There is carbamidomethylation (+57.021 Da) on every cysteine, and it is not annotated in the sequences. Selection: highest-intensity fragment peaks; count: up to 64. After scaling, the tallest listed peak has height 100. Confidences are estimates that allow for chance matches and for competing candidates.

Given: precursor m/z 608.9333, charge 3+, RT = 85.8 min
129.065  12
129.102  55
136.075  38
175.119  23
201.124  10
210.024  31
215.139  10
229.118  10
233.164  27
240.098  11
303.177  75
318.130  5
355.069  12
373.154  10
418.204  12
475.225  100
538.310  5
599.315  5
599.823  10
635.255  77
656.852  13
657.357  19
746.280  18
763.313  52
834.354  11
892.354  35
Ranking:
#1 IFNADGSEVEQCGN[+0.9840]GAR (confident, 99%)
Modifications: deamidation on N14
Formula: C73H113N23O30S
Error: +2.0 ppm
Share of listed intensity explained: 68%
Protein: Diaminopimelate epimerase (dapF, Q88CF3)
Position in protein: 64-80
Protein's organism: Pseudomonas putida
Precursor neutral mass: 1823.778 Da
Peak identities: 129.065 is GA internal, 175.119 is y1, 201.124 is EV-CO internal, 229.118 is EV internal, 233.164 is a2, 303.177 is y3, 318.130 is y6++, 418.204 is y4, 475.225 is y5, 635.255 is y6, 746.280 is y7-NH3, 763.313 is y7, 834.354 is b8, 892.354 is y8

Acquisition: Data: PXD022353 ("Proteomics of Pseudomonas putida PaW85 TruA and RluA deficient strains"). Biological source: Pseudomonas putida KT2440. Conditions of this sample: strain: PaW85 (KT2440 isogenic); material: whole cells; genotype: truA deletion; medium: M9 glucose + casamino acids; time: mid-log phase. Digestion enzyme: trypsin. The experiment used LTQ Orbitrap XL as its mass spectrometer.